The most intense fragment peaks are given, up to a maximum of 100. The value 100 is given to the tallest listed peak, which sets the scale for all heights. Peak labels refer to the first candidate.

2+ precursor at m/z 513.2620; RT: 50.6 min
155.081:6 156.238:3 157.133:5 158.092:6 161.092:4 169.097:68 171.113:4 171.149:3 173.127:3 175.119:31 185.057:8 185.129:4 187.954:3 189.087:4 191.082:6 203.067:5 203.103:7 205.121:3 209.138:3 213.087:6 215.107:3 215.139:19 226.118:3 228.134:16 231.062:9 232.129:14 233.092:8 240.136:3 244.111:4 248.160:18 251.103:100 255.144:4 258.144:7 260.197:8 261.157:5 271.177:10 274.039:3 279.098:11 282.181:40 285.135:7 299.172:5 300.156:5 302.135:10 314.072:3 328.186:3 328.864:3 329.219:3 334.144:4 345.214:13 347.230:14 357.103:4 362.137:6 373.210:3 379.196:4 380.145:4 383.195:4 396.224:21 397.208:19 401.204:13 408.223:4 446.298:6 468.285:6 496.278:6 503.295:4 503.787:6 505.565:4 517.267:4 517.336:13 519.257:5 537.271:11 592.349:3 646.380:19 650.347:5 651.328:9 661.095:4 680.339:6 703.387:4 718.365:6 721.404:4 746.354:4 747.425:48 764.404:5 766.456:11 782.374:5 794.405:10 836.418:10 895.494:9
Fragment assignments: 248.160 y2+; 347.230 y3+; 446.298 y4+; 517.336 y5+; 646.380 y6+; 747.425 y7+; 279.098 b2+; 380.145 b3+; 329.219 y3-H2O+; 215.139 y4-NH3++; 362.137 b3-H2O+; 251.103 a2+; 300.156 int. EAV; 302.135 int. TEA; 401.204 int. TEAV
Peptide call: DYTEAVVTK (prob. 0.99)
Mass error: +1.7 ppm; Matched intensity: 34%; Species: Aquifex aeolicus; Neutral mass: 1024.509 Da

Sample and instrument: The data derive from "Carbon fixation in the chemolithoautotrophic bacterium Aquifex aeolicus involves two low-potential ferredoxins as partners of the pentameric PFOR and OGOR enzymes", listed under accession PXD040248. Species of origin: Aquifex aeolicus. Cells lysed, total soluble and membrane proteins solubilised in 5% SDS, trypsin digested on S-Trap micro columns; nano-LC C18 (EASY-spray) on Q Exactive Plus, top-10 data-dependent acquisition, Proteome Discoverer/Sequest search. Sample details: strain: VF5; material: cells; medium: SME mineral medium with thiosulfate under H2/CO2; time: late exponential phase; extract: total protein extract (5% SDS), S-Trap digestion. Digestion protease: trypsin. Method used for fragmentation: HCD.